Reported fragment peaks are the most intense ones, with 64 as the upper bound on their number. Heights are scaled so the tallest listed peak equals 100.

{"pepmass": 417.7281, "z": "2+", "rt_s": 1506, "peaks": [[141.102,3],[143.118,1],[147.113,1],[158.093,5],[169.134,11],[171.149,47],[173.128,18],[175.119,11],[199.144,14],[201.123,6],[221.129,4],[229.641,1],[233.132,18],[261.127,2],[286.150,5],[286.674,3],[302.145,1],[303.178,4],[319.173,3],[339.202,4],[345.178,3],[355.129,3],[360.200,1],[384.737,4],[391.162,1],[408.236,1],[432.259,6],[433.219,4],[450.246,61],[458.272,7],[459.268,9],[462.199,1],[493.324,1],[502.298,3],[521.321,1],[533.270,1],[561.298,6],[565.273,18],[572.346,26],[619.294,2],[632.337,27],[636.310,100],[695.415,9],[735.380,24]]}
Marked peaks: y1 +R = 175.119, y3 +GA = 303.178, y4 +F = 450.246, y5 +D = 565.273, y6 +A = 636.310, y7 +V = 735.380, b2 +VV = 199.144, y1-NH3 = 158.093, y3-NH3 = 286.150, y4-NH3 = 433.219, a2 = 171.149, int. ADFG = 391.162
Matches:
#1 VVADFGAR (confidence 99%)
Elemental formula: C37H59N11O11
Calculated mass: 833.4396 Da
Share of listed intensity explained: 61%
Bond coverage: 6 of 7
Neutral mass: 833.442 Da

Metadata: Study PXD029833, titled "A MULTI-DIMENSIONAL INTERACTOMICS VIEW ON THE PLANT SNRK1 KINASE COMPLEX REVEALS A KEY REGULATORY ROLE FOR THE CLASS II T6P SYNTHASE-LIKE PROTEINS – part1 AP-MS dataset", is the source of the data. The sample was prepared from Arabidopsis thaliana. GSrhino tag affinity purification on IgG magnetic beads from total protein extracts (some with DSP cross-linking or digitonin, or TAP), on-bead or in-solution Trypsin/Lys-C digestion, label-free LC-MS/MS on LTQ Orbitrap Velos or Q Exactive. Proteolysis: trypsin.